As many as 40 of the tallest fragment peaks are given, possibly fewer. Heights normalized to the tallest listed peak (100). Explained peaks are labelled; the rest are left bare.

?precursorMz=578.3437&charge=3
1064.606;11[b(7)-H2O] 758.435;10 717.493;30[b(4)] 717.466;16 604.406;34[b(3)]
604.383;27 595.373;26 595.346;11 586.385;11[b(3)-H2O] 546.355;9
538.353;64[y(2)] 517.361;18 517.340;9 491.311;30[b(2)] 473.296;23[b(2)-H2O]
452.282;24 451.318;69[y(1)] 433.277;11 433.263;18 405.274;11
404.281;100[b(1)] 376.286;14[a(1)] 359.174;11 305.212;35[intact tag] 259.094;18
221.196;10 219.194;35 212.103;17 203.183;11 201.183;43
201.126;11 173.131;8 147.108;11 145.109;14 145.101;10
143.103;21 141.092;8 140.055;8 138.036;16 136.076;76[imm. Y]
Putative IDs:
#1 [iTRAQ8plex]-VSIIYDSLSK[iTRAQ8plex], probability 99%
Modified residues: an iTRAQ 8-plex tag on the N-terminus and an iTRAQ 8-plex tag on K10 | Chemical formula: C65[13C]14H133N17[15N]2O23 | Monoisotopic mass: 1732.0232 Da | Error: -8.0 ppm | Matched intensity: 53% | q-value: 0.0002 | Protein: Bark agglutinin (Ahy_B09g098671, A0A444XRS0) | Organism: Arachis hypogaea | Precursor neutral mass: 1732.009 Da | Order not shown by the fragments: Y5-L8

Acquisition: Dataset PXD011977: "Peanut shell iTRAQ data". Sample species: Arachis hypogaea. Sample conditions: run type: fraction series; material: shell; extract: high-pH reversed-phase peptide fraction; itraq channels: mixed treatment conditions. Cleaved with trypsin. Acquired on TripleTOF 5600.